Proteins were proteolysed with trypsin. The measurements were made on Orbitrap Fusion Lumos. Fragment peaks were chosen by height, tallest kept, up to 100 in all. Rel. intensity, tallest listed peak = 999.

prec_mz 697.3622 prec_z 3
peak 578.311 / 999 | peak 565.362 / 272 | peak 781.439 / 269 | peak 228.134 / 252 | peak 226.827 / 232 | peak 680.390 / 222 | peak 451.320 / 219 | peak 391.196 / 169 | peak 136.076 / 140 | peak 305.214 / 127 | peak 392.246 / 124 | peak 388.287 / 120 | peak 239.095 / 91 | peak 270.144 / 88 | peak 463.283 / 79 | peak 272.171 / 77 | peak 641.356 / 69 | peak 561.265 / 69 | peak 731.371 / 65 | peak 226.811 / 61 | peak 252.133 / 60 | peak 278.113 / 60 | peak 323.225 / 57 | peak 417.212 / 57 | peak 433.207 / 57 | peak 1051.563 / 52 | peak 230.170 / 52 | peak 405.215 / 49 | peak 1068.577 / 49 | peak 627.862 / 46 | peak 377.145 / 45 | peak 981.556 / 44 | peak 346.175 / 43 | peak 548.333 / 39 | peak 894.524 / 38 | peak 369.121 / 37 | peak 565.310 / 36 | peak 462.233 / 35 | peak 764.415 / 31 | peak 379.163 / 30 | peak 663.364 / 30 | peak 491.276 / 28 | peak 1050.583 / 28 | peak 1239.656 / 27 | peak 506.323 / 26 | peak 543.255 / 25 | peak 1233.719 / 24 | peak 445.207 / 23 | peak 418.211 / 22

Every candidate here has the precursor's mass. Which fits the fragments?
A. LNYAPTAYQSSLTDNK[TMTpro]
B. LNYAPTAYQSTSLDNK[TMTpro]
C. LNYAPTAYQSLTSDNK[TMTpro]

A, i.e. LNYAPTAYQSSLTDNK[TMTpro]. b and y ions that find a matching peak: 12 for A, 10 for B and 10 for C.

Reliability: confident, 99%
Identified fragments: 136.076: immonium Y | 228.134: b2 | 252.133: internal APT-H2O | 270.144: internal APT | 278.113: internal NY | 305.214: tag ion | 379.163: internal YQS | 391.196: b3 | 433.207: internal YAPT | 445.207: b4-NH3 | 451.320: y1 | 462.233: b4 | 491.276: y6 2+ | 548.333: y2-NH3 | 561.265: internal PTAYQ | 565.362: y2 | 663.364: y3-NH3 | 680.390: y3 | 731.371: b7 | 764.415: y4-NH3 | 781.439: y4 | 894.524: y5 | 981.556: y6 | 1050.583: y7-H2O | 1051.563: y7-NH3 | 1068.577: y7